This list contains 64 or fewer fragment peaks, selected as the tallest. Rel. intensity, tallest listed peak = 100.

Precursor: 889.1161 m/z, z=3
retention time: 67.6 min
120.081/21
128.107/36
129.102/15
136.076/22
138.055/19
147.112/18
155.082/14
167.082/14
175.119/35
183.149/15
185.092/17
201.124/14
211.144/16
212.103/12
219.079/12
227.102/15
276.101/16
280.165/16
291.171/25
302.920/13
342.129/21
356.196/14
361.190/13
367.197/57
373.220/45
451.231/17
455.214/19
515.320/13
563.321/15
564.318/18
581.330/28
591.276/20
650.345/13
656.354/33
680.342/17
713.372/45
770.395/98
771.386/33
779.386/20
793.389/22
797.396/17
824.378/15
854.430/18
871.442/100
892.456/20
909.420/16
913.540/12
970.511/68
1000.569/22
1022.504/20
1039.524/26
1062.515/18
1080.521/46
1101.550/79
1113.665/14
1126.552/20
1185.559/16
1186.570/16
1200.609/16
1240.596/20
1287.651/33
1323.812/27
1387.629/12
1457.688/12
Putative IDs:
* [Carbamyl]-LTGPGLSEGPEPSISVMVTGGPWPTR (doubtful, 30%)
Fragment annotation: 129.102 = a1, 175.119 = y1, 212.103 = internal-GPG, 356.196 = y3-NH3, 373.220 = y3, 451.231 = b5-H2O, 564.318 = b6-H2O, 656.354 = y5, 713.372 = y6, 770.395 = y7, 871.442 = y8, 970.511 = y9, 1101.550 = y10, 1200.609 = y11, 1287.651 = y12

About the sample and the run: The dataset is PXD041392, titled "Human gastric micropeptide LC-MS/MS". This one is from Homo sapiens. The proteins had been digested by trypsin. Instrument = Orbitrap Fusion Lumos; fragmentation = HCD.